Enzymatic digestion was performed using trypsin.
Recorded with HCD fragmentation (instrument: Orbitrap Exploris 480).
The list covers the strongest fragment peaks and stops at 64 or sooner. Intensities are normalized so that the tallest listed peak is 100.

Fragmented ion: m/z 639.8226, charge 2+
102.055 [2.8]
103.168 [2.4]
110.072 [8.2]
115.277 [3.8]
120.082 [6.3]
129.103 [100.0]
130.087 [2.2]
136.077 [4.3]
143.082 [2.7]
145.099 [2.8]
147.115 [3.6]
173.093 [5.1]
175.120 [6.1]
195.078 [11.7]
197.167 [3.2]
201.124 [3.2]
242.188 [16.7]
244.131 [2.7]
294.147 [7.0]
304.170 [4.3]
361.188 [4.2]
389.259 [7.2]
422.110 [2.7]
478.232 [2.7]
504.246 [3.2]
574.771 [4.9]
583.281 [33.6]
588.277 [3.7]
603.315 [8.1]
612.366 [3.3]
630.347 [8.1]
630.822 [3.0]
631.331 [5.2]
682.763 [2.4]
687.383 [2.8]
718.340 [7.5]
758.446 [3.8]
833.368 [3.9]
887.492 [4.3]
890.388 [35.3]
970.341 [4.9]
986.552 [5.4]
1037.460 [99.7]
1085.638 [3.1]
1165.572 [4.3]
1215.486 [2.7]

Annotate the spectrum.
  175.120 y1 +R
  361.188 y3 +GE
  603.315 y5 +EI
  718.340 y6 +D
  833.368 y7 +D
  890.388 y8 +G
  1037.460 y9 +F
  1165.572 y10 +K
  583.281 y10^2
  242.188 b2 +IK
  389.259 b3 +F
  574.771 y10-NH3^2
  630.822 parent-H2O^2
  102.055 immonium E
  120.082 immonium F

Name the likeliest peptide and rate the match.
IKFGDDEIGER [firm]

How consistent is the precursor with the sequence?
The calculated m/z comes out at 639.8199, for an error of +4.3 ppm.

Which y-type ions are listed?
y1, y3, y5, y6, y7, y8, y9 and y10.

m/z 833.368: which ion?
The peak at m/z 833.368 is the ion y7, which here means the last 7 residues (DDEIGER), charge 1+.

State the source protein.
Putative pyruvate formate lyase activating enzyme (SAMN02745219_02347, A0A1M6IJB3, Desulfofundulus thermosubterraneus), residues 175 to 185.